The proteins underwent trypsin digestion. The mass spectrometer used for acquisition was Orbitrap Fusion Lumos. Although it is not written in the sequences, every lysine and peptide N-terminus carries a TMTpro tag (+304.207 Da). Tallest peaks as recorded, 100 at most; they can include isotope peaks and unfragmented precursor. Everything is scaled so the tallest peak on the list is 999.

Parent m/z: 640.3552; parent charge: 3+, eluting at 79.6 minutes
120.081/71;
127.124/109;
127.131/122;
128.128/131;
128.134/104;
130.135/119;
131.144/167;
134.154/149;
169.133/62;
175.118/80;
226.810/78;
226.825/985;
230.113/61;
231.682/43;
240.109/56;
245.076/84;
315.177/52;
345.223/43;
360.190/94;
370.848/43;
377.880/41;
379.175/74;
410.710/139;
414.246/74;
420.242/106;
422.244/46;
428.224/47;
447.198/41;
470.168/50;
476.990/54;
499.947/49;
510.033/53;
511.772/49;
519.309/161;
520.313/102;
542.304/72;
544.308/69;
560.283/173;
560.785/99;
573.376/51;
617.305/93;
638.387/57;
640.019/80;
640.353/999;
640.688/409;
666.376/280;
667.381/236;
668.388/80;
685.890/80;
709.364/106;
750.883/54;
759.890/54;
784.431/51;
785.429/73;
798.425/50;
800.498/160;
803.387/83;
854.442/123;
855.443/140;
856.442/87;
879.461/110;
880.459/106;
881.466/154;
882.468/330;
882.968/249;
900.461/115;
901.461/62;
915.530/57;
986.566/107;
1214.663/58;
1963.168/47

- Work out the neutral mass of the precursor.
  1918.044 Da, found by subtracting 1.00728 from the m/z and multiplying the difference by 3.

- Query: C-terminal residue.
  Arginine, written R.

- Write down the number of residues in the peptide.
  The peptide has 14 residues.

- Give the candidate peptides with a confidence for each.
  EDRDIADNIATILR
Conf.: almost certain

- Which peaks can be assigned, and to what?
  640.35,precursor^3
640.69,precursor^3 M+1
560.28,b7^2
131.14,reporter
800.50,y7
134.15,reporter
410.71,b4^2
128.13,reporter
127.13,reporter
130.14,reporter
127.12,reporter
986.57,y9
709.36,b10^2
128.13,reporter
560.79,b7^2 M+1
617.31,b8^2
803.39,b4-NH3
175.12,y1
685.89,y12^2
1214.66,y11
915.53,y8
750.88,b11-H2O^2
759.89,b11^2
573.38,y5